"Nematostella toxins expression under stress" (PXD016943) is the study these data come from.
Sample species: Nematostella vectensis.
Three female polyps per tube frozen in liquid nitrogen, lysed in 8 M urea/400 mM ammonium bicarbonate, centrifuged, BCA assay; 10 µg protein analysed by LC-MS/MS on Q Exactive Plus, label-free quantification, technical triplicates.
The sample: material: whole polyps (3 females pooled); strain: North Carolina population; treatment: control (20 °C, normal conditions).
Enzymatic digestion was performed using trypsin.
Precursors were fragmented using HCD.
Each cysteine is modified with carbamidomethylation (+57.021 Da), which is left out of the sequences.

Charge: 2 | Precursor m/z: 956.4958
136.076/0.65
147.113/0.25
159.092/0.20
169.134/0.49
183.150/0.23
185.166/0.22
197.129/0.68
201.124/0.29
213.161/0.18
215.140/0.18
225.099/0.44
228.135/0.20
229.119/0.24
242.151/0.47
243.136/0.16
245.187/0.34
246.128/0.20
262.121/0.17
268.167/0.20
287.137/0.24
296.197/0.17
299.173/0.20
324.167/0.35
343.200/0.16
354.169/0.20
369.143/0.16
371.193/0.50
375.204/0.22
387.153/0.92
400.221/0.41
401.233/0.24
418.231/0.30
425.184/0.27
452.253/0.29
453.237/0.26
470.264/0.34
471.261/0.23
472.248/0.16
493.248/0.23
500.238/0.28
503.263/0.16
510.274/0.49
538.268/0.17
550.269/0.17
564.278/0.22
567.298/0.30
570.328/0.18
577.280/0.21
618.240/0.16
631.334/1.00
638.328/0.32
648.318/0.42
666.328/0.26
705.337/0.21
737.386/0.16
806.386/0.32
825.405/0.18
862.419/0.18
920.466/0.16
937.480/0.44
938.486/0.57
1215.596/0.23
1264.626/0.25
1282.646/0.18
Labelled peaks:
m/z 245.187: y2
m/z 631.334: y6
m/z 862.419: y9
m/z 1215.596: y13
m/z 242.151: b2
m/z 371.193: b3
m/z 470.264: b4
m/z 354.169: b3-NH3
m/z 452.253: b4-H2O
m/z 453.237: b4-NH3
m/z 737.386: b7-NH3
m/z 1264.626: b13-NH3
m/z 343.200: a3
m/z 287.137: int(AQS)
m/z 387.153: int(PSSD)
m/z 500.238: int(PSSDL)
Top candidate: QLEVLNGPAQSGSPSSDLL, probability 0.90
Modifications: none | Precursor mass error: +9.7 ppm | Explained intensity: 31% | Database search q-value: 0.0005